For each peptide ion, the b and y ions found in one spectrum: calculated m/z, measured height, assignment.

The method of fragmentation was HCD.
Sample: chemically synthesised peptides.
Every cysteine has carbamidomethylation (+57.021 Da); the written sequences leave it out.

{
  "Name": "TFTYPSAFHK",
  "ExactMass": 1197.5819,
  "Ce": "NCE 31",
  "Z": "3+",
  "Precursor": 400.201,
  "mz_values": [147.113, 249.123, 284.172, 343.685, 350.171, 425.216, 431.240, 502.277, 589.309, 686.362, 849.425],
  "intensity_values": [44, 32, 43, 57, 14, 7, 19, 23, 42, 100, 7],
  "ion": ["y(1)", "b(2)", "y(2)", "y(6)++", "b(3)", "y(7)++", "y(3)", "y(4)", "y(5)", "y(6)", "y(7)"]
}

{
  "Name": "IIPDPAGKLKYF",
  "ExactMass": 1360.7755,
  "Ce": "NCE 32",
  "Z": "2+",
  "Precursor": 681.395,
  "mz_values": [166.086, 227.175, 329.150, 378.226, 413.745, 457.245, 462.271, 519.785, 568.311, 570.329, 624.853, 698.424, 755.445, 826.482, 923.535, 1033.641, 1038.562, 1135.615],
  "intensity_values": [5, 15, 13, 1, 2, 5, 100, 11, 54, 3, 4, 2, 10, 6, 50, 1, 5, 23],
  "ion": ["y(1)", "b(2)", "y(2)", "y(6)++", "y(7)++", "y(3)", "y(8)++", "y(9)++", "y(10)++", "y(4)", "y(11)++", "y(5)", "y(6)", "y(7)", "y(8)", "b(10)", "y(9)", "y(10)"]
}

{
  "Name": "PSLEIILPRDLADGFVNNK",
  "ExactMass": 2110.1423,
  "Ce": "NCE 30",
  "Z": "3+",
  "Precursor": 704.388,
  "mz_values": [147.113, 185.092, 261.156, 298.176, 375.199, 427.219, 474.267, 510.316, 540.303, 567.830, 621.336, 624.372, 653.387, 659.890, 673.347, 678.357, 717.404, 729.889, 745.914, 766.471, 786.431, 793.384, 819.448, 842.973, 864.421, 868.983, 907.494, 926.004, 964.036, 977.505, 1007.552, 1092.532, 1318.773, 1345.686, 1458.770, 1490.821, 1571.854, 1637.890],
  "intensity_values": [11, 77, 26, 30, 35, 85, 14, 1, 38, 3, 2, 3, 16, 1, 48, 32, 4, 47, 6, 6, 100, 6, 5, 78, 4, 2, 75, 2, 65, 2, 78, 1, 1, 8, 2, 1, 2, 1],
  "ion": ["y(1)", "b(2)", "y(2)", "b(3)", "y(3)", "b(4)", "y(4)", "b(9)++", "b(5)", "b(10)++", "y(5)", "b(11)++", "b(6)", "b(12)++", "y(12)++", "y(6)", "b(13)++", "y(13)++", "b(14)++", "b(7)", "y(14)++", "y(7)", "b(15)++", "y(15)++", "y(8)", "b(16)++", "y(16)++", "b(17)++", "y(17)++", "y(9)", "y(18)++", "y(10)", "b(12)", "y(12)", "y(13)", "b(14)", "y(14)", "b(15)"]
}

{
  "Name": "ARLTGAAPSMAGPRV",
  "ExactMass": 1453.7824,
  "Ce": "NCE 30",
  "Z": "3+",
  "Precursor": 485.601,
  "mz_values": [118.086, 186.124, 285.672, 315.673, 321.190, 369.716, 371.240, 407.716, 413.233, 428.262, 443.234, 478.753, 499.299, 570.336, 630.339, 641.373, 717.371, 814.424, 825.458, 956.498],
  "intensity_values": [4, 1, 4, 2, 4, 4, 8, 43, 4, 46, 2, 1, 58, 42, 28, 100, 41, 23, 18, 3],
  "ion": ["y(1)", "y(3)++", "b(6)++", "y(6)++", "b(7)++", "b(8)++", "y(3)", "y(8)++", "b(9)++", "y(4)", "y(9)++", "y(10)++", "y(5)", "b(6)", "y(6)", "b(7)", "y(7)", "y(8)", "b(9)", "y(10)"]
}

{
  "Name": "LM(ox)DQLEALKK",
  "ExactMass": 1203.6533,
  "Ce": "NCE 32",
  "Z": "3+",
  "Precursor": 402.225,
  "mz_values": [147.113, 194.650, 230.168, 261.127, 275.208, 376.154, 388.292, 415.261, 459.329, 472.774, 504.212, 546.292, 588.372, 617.296, 701.456, 829.514, 944.541],
  "intensity_values": [51, 3, 13, 49, 83, 39, 33, 3, 100, 6, 80, 9, 68, 13, 30, 8, 4],
  "ion": ["y(1)", "y(3)++", "y(4)++", "b(2)", "y(2)", "b(3)", "y(3)", "y(7)++", "y(4)", "y(8)++", "b(4)", "y(9)++", "y(5)", "b(5)", "y(6)", "y(7)", "y(8)"]
}

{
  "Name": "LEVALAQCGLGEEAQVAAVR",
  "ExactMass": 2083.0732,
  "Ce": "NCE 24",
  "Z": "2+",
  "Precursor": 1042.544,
  "mz_values": [175.119, 243.134, 274.187, 342.202, 345.224, 413.239, 416.262, 515.330, 526.324, 597.361, 643.389, 680.338, 714.426, 725.419, 744.367, 779.886, 836.428, 843.468, 871.946, 885.450, 921.481, 942.471, 972.511, 1029.532, 1055.555, 1112.577, 1142.616, 1199.638, 1241.620, 1359.669, 1370.662, 1441.699, 1487.727, 1558.764, 1569.758, 1668.826, 1671.848, 1739.863, 1742.885, 1810.900, 1909.969],
  "intensity_values": [36, 32, 26, 41, 49, 78, 75, 34, 48, 48, 20, 4, 28, 26, 13, 6, 16, 33, 15, 22, 10, 12, 21, 100, 18, 5, 17, 67, 7, 71, 5, 4, 56, 55, 5, 5, 12, 2, 3, 2, 1],
  "ion": ["y(1)", "b(2)", "y(2)", "b(3)", "y(3)", "b(4)", "y(4)", "y(5)", "b(5)", "b(6)", "y(6)", "y(13)++", "y(7)", "b(7)", "y(14)++", "y(15)++", "y(16)++", "y(8)", "y(17)++", "b(8)", "y(18)++", "b(9)", "y(9)", "y(10)", "b(10)", "b(11)", "y(11)", "y(12)", "b(12)", "y(13)", "b(13)", "b(14)", "y(14)", "y(15)", "b(15)", "b(16)", "y(16)", "b(17)", "y(17)", "b(18)", "b(19)"]
}

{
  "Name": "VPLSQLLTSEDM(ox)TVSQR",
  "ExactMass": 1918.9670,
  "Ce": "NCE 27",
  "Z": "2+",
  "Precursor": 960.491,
  "mz_values": [175.119, 197.128, 303.178, 310.213, 390.210, 397.245, 489.278, 525.303, 590.326, 638.387, 737.361, 751.471, 762.372, 805.888, 852.519, 862.430, 910.957, 981.431, 1068.463, 1169.510, 1183.620, 1282.594, 1330.656, 1395.678, 1431.704, 1523.737, 1530.772, 1610.769, 1723.853],
  "intensity_values": [9, 22, 4, 15, 41, 13, 8, 25, 9, 45, 15, 39, 2, 3, 6, 4, 58, 20, 56, 100, 6, 77, 3, 38, 3, 12, 6, 19, 9],
  "ion": ["y(1)", "b(2)", "y(2)", "b(3)", "y(3)", "b(4)", "y(4)", "b(5)", "y(5)", "b(6)", "y(6)", "b(7)", "y(13)++", "y(14)++", "b(8)", "y(15)++", "y(16)++", "y(8)", "y(9)", "y(10)", "b(11)", "y(11)", "b(12)", "y(12)", "b(13)", "y(13)", "b(14)", "y(14)", "y(15)"]
}

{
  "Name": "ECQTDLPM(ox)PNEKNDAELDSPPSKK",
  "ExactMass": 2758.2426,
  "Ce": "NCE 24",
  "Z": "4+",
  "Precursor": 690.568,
  "mz_values": [147.113, 278.676, 290.081, 322.192, 379.706, 418.139, 436.248, 459.293, 500.769, 519.187, 536.288, 556.345, 557.944, 590.295, 634.214, 639.307, 643.377, 650.823, 671.658, 709.353, 714.870, 747.298, 747.695, 758.404, 779.391, 781.378, 824.064, 836.413, 844.848, 871.488, 877.407, 880.367, 884.939, 944.888, 958.457, 991.386, 1000.531, 1006.983, 1058.943, 1063.525, 1071.568, 1121.039],
  "intensity_values": [2, 2, 12, 6, 1, 3, 4, 2, 2, 1, 3, 9, 1, 13, 3, 2, 10, 1, 100, 31, 1, 7, 33, 11, 1, 42, 20, 1, 1, 5, 1, 1, 29, 3, 2, 1, 2, 13, 1, 1, 1, 1],
  "ion": ["y(1)", "y(5)++", "b(2)", "y(6)++", "y(7)++", "b(3)", "y(8)++", "y(4)", "y(9)++", "b(4)", "y(10)++", "y(5)", "y(15)+++", "y(16)+++", "b(5)", "y(17)+++", "y(6)", "y(12)++", "y(18)+++", "y(19)+++", "y(13)++", "b(6)", "y(20)+++", "y(7)", "y(14)++", "y(21)+++", "y(22)+++", "y(15)++", "b(14)++", "y(8)", "y(23)+++", "b(15)++", "y(16)++", "b(16)++", "y(17)++", "b(8)", "y(9)", "y(18)++", "b(18)++", "y(19)++", "y(10)", "y(20)++"]
}

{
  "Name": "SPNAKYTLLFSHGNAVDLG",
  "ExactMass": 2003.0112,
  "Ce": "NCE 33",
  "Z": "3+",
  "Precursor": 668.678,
  "mz_values": [185.092, 189.123, 299.135, 304.150, 370.172, 498.267, 661.330, 708.867, 762.378, 765.889, 801.407, 875.462, 908.455, 988.546, 1222.647],
  "intensity_values": [40, 59, 22, 6, 43, 24, 19, 23, 16, 56, 76, 22, 100, 13, 10],
  "ion": ["b(2)", "y(2)", "b(3)", "y(3)", "b(4)", "b(5)", "b(6)", "b(13)++", "b(7)", "b(14)++", "b(15)++", "b(8)", "b(17)++", "b(9)", "b(11)"]
}